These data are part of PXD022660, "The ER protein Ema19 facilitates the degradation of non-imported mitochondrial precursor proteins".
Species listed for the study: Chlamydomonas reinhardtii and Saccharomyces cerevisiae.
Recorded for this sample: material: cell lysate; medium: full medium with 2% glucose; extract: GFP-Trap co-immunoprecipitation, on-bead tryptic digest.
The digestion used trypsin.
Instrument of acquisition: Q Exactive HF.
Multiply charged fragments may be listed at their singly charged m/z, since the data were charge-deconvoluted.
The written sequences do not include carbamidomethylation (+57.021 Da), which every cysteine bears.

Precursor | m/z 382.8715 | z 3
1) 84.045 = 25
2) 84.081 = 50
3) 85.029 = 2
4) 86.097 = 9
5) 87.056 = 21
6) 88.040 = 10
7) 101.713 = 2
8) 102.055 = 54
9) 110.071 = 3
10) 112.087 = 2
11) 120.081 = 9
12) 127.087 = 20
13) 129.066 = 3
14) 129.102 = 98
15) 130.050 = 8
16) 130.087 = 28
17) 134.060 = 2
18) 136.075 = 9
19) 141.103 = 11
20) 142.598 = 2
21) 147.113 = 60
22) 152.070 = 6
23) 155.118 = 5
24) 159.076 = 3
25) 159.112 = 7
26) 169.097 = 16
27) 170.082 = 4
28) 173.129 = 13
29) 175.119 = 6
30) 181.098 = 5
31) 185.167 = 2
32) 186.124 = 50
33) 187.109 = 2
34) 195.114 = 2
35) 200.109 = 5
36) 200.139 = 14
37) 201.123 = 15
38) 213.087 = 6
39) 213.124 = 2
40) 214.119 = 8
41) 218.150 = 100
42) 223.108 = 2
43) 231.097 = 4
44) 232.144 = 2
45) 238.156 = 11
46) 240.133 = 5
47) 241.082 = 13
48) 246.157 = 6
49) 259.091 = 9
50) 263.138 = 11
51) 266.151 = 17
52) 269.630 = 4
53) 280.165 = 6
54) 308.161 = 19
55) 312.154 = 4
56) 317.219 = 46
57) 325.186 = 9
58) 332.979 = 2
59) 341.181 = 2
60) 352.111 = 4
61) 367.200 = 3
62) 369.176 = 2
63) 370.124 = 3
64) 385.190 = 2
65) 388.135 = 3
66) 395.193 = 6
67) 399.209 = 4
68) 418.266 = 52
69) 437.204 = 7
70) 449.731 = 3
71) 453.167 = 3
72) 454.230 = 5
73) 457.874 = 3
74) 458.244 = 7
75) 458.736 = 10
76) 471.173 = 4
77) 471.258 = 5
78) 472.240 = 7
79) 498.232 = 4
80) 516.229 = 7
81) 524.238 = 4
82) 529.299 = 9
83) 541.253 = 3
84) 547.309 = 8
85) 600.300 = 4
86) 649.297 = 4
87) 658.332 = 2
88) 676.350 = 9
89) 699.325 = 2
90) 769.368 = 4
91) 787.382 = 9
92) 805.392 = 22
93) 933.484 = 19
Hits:
1) NVKEEETVAK [99%]
PTMs: none
Calculated mass: 1145.5928 Da
Error: -0.1 ppm
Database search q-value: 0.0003
Protein match: Small ribosomal subunit protein eS8A (RPS8A, P0CX39)
Location: 126-135
Measured neutral mass: 1145.593 Da
Order taken from the database: N1-V2
Ion assignments: y1 (147.113); y2 (218.150); y3 (317.219); y3++ (159.112); y4 (418.266); y5 (547.309); y6 (676.350); y7 (805.392); y8 (933.484); b2 (214.119); b4 (471.258); b5 (600.300); y1-H2O (129.102); y1-NH3 (130.087); y2-H2O (200.139); y2-NH3 (201.123); y5-H2O (529.299); y7-H2O (787.382); y8-H2O++ (458.244); y8-NH3++ (458.736); b3-NH3 (325.186); b4-NH3 (454.230); a1 (87.056); a2 (186.124); internal-ET-H2O (213.087); internal-ET (231.097); internal-EE-H2O (241.082); internal-EE (259.091); internal-EEE-H2O (370.124); internal-EEE (388.135); internal-KEEE (516.229); immonium E-H2O (84.045); immonium K-NH3 (84.081); immonium E (102.055)